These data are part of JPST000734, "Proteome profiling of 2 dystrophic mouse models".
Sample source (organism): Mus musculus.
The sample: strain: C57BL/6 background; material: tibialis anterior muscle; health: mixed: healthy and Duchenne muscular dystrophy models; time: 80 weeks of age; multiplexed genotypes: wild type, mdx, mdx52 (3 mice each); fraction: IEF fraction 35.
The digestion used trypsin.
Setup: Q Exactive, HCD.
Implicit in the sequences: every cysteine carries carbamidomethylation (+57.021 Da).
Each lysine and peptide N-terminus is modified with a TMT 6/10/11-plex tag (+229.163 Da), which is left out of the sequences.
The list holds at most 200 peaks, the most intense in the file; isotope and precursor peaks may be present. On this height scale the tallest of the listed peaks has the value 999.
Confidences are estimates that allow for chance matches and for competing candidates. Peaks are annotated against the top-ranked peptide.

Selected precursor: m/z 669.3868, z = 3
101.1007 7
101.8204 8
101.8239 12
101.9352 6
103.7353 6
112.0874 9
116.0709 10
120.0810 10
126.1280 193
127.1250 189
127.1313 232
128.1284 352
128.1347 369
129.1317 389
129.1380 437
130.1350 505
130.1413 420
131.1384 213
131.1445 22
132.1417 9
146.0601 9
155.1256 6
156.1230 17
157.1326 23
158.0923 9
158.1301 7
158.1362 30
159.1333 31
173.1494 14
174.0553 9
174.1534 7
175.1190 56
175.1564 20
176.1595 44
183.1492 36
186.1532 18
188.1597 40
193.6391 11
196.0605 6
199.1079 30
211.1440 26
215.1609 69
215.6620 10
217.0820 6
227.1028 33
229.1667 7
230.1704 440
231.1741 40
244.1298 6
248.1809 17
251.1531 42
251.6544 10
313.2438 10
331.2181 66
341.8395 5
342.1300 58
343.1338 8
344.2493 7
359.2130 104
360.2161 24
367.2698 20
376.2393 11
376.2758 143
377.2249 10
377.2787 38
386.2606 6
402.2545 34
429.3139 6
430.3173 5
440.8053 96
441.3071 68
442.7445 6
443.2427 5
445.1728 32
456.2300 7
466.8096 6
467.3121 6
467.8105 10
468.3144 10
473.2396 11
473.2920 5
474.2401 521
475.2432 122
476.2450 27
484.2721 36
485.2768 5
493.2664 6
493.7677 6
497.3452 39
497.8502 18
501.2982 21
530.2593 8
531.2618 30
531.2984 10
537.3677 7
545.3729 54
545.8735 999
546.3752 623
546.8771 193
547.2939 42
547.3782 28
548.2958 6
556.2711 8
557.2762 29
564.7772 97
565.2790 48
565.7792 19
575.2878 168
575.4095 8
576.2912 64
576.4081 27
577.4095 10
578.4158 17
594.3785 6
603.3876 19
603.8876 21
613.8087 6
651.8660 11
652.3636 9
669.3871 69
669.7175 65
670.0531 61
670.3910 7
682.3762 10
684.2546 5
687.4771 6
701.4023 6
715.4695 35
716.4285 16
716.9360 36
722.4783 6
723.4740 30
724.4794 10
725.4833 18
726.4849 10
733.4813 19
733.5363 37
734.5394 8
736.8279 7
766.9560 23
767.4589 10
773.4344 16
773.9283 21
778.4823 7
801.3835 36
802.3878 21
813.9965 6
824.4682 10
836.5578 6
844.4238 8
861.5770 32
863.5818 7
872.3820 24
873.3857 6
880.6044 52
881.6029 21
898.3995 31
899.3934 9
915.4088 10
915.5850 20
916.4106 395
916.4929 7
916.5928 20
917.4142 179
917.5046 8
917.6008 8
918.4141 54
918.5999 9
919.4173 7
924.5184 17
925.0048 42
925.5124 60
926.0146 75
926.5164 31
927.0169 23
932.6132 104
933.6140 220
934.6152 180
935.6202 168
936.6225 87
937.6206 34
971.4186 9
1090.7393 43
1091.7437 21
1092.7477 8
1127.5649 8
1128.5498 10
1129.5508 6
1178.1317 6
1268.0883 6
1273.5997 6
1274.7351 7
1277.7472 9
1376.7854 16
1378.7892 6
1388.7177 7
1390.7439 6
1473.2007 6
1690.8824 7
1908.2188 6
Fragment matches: 376.28 -> y1+, 733.54 -> y2+, 367.27 -> y2++, 880.60 -> y3+, 440.81 -> y3++, 497.35 -> y4++, 1090.74 -> y5+, 545.87 -> y5++, 603.39 -> y6++, 716.43 -> y8++, 766.96 -> y9++, 824.47 -> y10++, 359.21 -> b1+, 474.24 -> b2+, 575.29 -> b3+, 801.38 -> b5+, 916.41 -> b6+, 863.58 -> y3-NH3+, 594.38 -> y6-H2O++, 456.23 -> b2-H2O+, 557.28 -> b3-H2O+, 898.40 -> b6-H2O+, 331.22 -> a1+, 547.29 -> a3+, 669.39 -> prec+++, 183.15 -> int(PL-CO), 199.11 -> int(TP), 211.14 -> int(PL), 217.08 -> int(DT), 227.10 -> int(PE), 342.13 -> int(PED), 473.24 -> int(DPLF), 715.47 -> int(PLFK), 120.08 -> F immonium, 230.17 -> tag ion, 126.13 -> tag reporter, 127.13 -> tag reporter, 127.13 -> tag reporter, 128.13 -> tag reporter, 128.13 -> tag reporter, 129.13 -> tag reporter, 129.14 -> tag reporter, 130.14 -> tag reporter, 130.14 -> tag reporter, 131.14 -> tag reporter, 131.14 -> tag reporter, 132.14 -> tag reporter isotope, 231.17 -> tag ion isotope, 343.13 -> int(PED) isotope, 360.22 -> b1+ isotope, 377.28 -> y1+ isotope, 441.31 -> y3++ isotope, 475.24 -> b2+ isotope, 476.25 -> b2+ 2nd isotope, 497.85 -> y4++ isotope, 546.38 -> y5++ isotope, 546.88 -> y5++ 2nd isotope, 547.38 -> y5++ 3rd isotope, 548.30 -> a3+ isotope, 576.29 -> b3+ isotope, 603.89 -> y6++ isotope, 669.72 -> prec+++ isotope, 670.05 -> prec+++ 2nd isotope, 670.39 -> prec+++ 3rd isotope, 734.54 -> y2+ isotope, 767.46 -> y9++ isotope, 802.39 -> b5+ isotope, 881.60 -> y3+ isotope, 917.41 -> b6+ isotope, 918.41 -> b6+ 2nd isotope, 919.42 -> b6+ 3rd isotope, 1091.74 -> y5+ isotope, 1092.75 -> y5+ 2nd isotope
Proposed peptide: EDTPEDPLFKK
Assignment confidence: 0.99
Elemental formula: C83[13C]12H151N16[15N]3O27; Precursor mass error: +2.3 ppm; Share of listed intensity explained: 76%; Backbone bonds with an ion: 9 of 10; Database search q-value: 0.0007; Protein: Dehydrogenase/reductase SDR family member 1 (Dhrs1, Q99L04); Position in protein: 208-218; Protein's organism: Mus musculus; Observed mass: 2005.139 Da